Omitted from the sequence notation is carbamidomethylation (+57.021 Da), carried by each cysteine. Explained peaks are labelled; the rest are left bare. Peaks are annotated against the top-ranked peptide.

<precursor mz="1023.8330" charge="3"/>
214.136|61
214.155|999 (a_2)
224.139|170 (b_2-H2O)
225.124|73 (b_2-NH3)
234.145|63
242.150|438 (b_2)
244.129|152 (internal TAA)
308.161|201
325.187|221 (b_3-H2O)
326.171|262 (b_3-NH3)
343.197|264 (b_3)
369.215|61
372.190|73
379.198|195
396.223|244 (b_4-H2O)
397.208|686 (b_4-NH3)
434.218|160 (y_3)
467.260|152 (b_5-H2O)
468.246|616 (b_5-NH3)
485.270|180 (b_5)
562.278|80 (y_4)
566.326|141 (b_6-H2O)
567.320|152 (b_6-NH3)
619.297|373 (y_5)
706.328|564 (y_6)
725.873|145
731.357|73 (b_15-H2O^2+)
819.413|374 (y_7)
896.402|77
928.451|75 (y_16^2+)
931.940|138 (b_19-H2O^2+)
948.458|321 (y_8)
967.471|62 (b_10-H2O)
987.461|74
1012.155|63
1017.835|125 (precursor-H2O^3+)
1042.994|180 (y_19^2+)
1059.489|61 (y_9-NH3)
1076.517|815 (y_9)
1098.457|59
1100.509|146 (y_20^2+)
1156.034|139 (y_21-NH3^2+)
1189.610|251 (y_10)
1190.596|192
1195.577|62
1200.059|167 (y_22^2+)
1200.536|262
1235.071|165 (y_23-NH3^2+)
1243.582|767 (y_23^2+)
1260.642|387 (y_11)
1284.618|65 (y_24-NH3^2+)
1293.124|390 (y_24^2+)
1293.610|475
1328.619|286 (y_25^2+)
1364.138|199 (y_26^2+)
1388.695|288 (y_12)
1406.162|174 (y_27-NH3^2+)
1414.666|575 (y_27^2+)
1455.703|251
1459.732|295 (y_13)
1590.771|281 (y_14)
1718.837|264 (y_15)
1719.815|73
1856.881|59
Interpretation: QITAAVSAQDAGTHQMAQAIQELSGQMQR
Estimated confidence: 99%
Modifications: none
Elemental formula: C125H209N41O45S2
Calculated monoisotopic mass: 3068.4768 Da
Cleavages seen: 22 of 28
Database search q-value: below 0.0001
Organism: Myxococcus xanthus
Precursor neutral mass: 3068.477 Da
Order not fixed by the main ion series: Q1-I2, A8-Q9, A11-T13, M27-R29

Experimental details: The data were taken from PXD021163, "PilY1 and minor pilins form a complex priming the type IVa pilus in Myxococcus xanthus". organism=Myxococcus xanthus DK 1622. Conditions of this sample: strain: DK1622 derivative. Proteolysis was carried out with trypsin. MS used: Q Exactive.